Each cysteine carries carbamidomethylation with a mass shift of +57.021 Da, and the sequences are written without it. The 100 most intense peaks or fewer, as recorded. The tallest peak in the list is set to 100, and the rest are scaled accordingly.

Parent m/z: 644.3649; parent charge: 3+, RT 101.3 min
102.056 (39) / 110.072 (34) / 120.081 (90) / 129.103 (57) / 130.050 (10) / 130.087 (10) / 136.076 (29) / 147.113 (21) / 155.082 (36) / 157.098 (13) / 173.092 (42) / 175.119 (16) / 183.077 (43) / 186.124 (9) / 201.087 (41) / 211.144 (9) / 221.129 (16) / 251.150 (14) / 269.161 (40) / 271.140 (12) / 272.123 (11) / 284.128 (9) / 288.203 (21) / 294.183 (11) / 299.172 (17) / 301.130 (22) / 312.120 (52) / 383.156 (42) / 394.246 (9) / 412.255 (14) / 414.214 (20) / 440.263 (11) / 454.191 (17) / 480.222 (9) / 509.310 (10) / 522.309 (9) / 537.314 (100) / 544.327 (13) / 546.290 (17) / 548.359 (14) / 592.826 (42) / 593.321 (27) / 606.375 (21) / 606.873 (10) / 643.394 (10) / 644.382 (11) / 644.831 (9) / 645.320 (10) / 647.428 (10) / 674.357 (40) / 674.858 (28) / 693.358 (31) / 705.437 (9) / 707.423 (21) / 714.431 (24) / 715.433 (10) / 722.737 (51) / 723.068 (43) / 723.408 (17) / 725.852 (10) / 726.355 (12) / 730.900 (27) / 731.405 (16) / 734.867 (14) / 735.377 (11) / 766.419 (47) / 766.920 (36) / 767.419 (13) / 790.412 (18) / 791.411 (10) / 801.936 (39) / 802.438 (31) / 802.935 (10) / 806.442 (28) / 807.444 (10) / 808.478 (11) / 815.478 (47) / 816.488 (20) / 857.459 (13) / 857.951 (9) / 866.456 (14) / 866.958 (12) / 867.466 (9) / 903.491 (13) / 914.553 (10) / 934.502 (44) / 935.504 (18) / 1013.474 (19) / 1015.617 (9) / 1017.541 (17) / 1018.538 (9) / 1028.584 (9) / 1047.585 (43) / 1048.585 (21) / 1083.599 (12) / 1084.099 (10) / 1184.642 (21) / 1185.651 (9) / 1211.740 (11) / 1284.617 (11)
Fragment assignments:
147.113 → y1 +K
294.183 → y2 +F
544.327 → y4 +HL
714.431 → y6 +AV
815.478 → y7 +T
914.553 → y8 +V
1028.584 → y9 +N
157.098 → b2 +GV
271.140 → b3 +N
790.412 → b7
903.491 → b8 +L
1017.541 → b9 +N
130.087 → y1-NH3
129.103 → a2
110.072 → imm. H
120.081 → imm. F
136.076 → imm. Y
715.433 → y6 M+1
791.411 → b7 M+1
816.488 → y7 M+1
1018.538 → b9 M+1
First choice: GVNLKDYLNVTAVHLFK
Confidence in the match: 99%
Chemical formula: C90H143N23O24
Theoretical neutral mass: 1930.0676 Da
Mass error: +2.7 ppm
Bonds covered: 10 of 16
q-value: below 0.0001
Neutral mass: 1930.073 Da
Order taken from the database: G1-V2, L4-Y7, A12-V13, H14-L15
Probably mixed in: DNHLLGTFDLTGIPPAPR/3 at m/z 645.34, with y1 175.119, y4 440.263, b4 480.222, y5 537.314, y7 707.423, b9 1013.474

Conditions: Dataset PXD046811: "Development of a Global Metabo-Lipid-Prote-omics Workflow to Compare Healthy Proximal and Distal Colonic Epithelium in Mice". This one is from Mus musculus. Conditions of this sample: genotype: wild type; health: healthy. The protein sample was treated with trypsin for digestion. Instrument: Q Exactive HF-X (fragmentation by HCD).